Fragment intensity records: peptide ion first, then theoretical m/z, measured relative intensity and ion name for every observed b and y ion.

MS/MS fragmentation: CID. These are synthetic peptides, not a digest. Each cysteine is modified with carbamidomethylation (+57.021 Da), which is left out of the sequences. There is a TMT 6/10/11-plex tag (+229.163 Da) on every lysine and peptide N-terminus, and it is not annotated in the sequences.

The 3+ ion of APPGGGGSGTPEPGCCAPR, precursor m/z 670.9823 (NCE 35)
(272.172) 80 = y2
(301.207) 70 = b1
(332.139) 20 = y5^2+
(343.209) 50 = y3
(360.649) 20 = y6^2+
(398.260) 20 = b2
(409.176) 480 = y7^2+
(473.697) 50 = y8^2+
(495.313) 20 = b3
(503.239) 80 = y4
(522.224) 999 = y9^2+
(552.334) 70 = b4
(572.747) 110 = y10^2+
(601.258) 120 = y11^2+
(609.356) 120 = b5
(644.774) 210 = y12^2+
(663.270) 110 = y5
(701.796) 50 = y14^2+
(720.292) 90 = y6
(723.399) 130 = b7
(730.306) 20 = y15^2+
(758.817) 40 = y16^2+
(807.343) 20 = y17^2+
(810.431) 150 = b8
(817.344) 470 = y7
(855.870) 40 = y18^2+
(867.452) 80 = b9
(946.387) 130 = y8
(968.500) 410 = b10
(1043.440) 460 = y9
(1065.553) 10 = b11
(1194.595) 90 = b12

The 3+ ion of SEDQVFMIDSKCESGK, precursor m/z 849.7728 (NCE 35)
(317.202) 20 = b1
(376.276) 130 = y1
(433.297) 50 = y2
(446.245) 60 = b2
(520.329) 110 = y3
(561.272) 340 = b3
(583.834) 50 = y6^2+
(627.350) 999 = y7^2+
(649.372) 50 = y4
(684.863) 60 = y8^2+
(689.330) 130 = b4
(741.405) 100 = y9^2+
(788.399) 190 = b5
(806.926) 110 = y10^2+
(809.402) 110 = y5
(869.958) 30 = b11^2+
(880.460) 170 = y11^2+
(929.994) 70 = y12^2+
(935.467) 110 = b6
(949.973) 30 = b12^2+
(994.023) 200 = y13^2+
(1014.495) 140 = b13^2+
(1051.537) 100 = y14^2+
(1058.011) 30 = b14^2+
(1066.508) 130 = b7
(1086.521) 80 = b15^2+
(1116.058) 50 = y15^2+
(1166.660) 30 = y6
(1179.592) 70 = b8
(1253.692) 60 = y7
(1294.619) 300 = b9
(1368.719) 40 = y8
(1481.803) 20 = y9

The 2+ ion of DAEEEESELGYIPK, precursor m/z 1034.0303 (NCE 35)
(345.197) 50 = b1
(376.276) 100 = y1
(416.234) 30 = b2
(473.328) 999 = y2
(545.277) 80 = b3
(568.332) 20 = y8^2+
(586.413) 120 = y3
(674.319) 100 = b4
(749.476) 50 = y4
(803.362) 120 = b5
(806.497) 200 = y5
(826.417) 20 = y12^2+
(919.581) 130 = y6
(932.405) 170 = b6
(1019.437) 60 = b7
(1048.624) 30 = y7
(1135.656) 90 = y8
(1148.479) 250 = b8
(1261.563) 220 = b9
(1264.699) 60 = y9
(1318.585) 190 = b10
(1393.741) 40 = y10
(1481.648) 350 = b11
(1522.784) 30 = y11
(1594.732) 529 = b12
(1722.864) 20 = y13